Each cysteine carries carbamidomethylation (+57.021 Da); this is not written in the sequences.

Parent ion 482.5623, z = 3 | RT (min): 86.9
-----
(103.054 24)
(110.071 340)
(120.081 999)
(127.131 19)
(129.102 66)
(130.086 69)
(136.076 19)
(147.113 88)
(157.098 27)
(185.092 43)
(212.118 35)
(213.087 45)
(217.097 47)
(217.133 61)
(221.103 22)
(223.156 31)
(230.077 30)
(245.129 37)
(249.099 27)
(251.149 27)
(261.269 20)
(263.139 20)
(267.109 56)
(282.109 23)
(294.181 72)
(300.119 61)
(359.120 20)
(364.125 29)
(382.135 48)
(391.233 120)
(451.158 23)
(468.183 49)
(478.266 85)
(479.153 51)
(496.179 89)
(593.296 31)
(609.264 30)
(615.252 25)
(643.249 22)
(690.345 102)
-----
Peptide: FNDEHIPDSPFK (99%)
Explained intensity: 88%; Bonds covered: 7 of 11; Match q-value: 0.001; Observed mass: 1444.665 Da
Fragment assignments:
110.071 → H immonium
120.081 → F immonium
129.102 → y1-H2O
130.086 → y1-NH3
147.113 → y1
157.098 → SP-CO internal
185.092 → SP internal
213.087 → PD internal
217.133 → PF-CO internal
223.156 → HI-CO internal
230.077 → ND internal
245.129 → PF internal
249.099 → EH-H2O internal
251.149 → HI internal
267.109 → EH internal
282.109 → PDS-H2O internal
294.181 → y2
300.119 → PDS internal
359.120 → NDE internal
364.125 → DEH-H2O internal
382.135 → DEH internal
391.233 → y3
478.266 → y4
496.179 → NDEH internal
593.296 → y5
615.252 → a5
643.249 → b5
690.345 → y6

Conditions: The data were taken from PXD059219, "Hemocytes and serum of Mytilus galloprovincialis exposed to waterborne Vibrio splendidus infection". Taxon: Mytilus galloprovincialis. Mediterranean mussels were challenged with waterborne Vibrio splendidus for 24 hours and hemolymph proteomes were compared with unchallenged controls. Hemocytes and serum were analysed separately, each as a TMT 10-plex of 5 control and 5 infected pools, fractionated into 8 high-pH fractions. Proteolytic enzyme: trypsin. Measurements were performed with LTQ Orbitrap Elite as the instrument.